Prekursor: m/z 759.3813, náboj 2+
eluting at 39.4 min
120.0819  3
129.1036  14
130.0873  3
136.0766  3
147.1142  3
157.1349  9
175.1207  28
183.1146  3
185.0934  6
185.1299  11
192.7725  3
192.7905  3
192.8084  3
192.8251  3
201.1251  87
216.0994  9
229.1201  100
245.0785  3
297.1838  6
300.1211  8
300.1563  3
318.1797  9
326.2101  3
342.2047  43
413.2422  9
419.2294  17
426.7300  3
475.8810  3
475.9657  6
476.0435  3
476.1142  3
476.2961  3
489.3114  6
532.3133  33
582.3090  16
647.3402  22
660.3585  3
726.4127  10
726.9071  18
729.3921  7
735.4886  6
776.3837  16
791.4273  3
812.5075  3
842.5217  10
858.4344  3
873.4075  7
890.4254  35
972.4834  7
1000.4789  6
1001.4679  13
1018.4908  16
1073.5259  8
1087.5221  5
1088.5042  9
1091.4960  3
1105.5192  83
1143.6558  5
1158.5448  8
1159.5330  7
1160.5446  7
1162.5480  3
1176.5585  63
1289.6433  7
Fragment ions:
- 175.12: y1 +R
- 318.18: y2 +E[+14.0157]
- 419.23: y3 +T
- 532.31: y4 +L
- 647.34: y5 +D
- 776.38: y6 +E
- 890.43: y7 +N
- 1018.49: y8 +Q
- 1105.52: y9 +S
- 1176.56: y10 +A
- 1289.64: y11 +L
- 229.12: b2 +DL
- 342.20: b3 +L
- 413.24: b4 +A
- 873.41: y7-17
- 1000.48: y8-18
- 1001.47: y8-17
- 1158.54: y10-18
- 1159.53: y10-17
- 201.13: a2
- 157.13: internal LA-28
- 185.13: internal LA
- 216.10: internal SQ
- 245.08: internal ED
- 1160.54: y10-17 isotope
Putative peptide: DLLASQNEDLTE[+14.0157]R, highly likely
PTMs: methylation on E12
Formula: C62H104N18O26
Mass error: +7.3 ppm
Share of listed intensity explained: 75%
Bonds covered: 11 of 12
Precursor neutral mass: 1516.748 Da
Residues whose order the peaks leave open: D1-L2

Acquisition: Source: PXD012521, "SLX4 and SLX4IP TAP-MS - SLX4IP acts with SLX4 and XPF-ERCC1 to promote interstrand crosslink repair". Derived from Homo sapiens. The sample: strain: HEK293T; material: cells; genotype: stable expression of C-terminal SFB-tagged SLX4IP; treatment: untreated; extract: tandem affinity purification (streptavidin and S-protein beads). Proteins were proteolysed with trypsin. MS/MS on Q Exactive, fragmentation by HCD.